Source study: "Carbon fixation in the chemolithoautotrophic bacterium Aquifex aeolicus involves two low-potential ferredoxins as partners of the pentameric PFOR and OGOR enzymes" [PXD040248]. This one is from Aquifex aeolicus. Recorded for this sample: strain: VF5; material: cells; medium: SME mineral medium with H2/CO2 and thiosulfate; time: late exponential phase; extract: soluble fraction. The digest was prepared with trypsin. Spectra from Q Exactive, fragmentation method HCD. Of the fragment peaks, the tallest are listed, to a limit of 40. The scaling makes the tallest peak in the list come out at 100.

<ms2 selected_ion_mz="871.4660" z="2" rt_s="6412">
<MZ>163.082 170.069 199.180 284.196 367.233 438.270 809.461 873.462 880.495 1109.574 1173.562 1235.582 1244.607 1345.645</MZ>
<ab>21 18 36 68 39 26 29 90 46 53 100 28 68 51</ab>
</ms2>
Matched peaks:
- y8, 873.462
- y12, 1173.562
- y13, 1244.607
- y14, 1345.645
- b3, 284.196
- y8-CH4SO, 809.461
- y9-CH4SO, 880.495
- y12-CH4SO, 1109.574
Proposed peptide: IGILTAGGDAPGM[Oxidation]NAVIR
Confidence: fairly high, 90%
Calculated mass: 1740.9193 Da
Intensity explained: 75%
Taxon: Aquifex aeolicus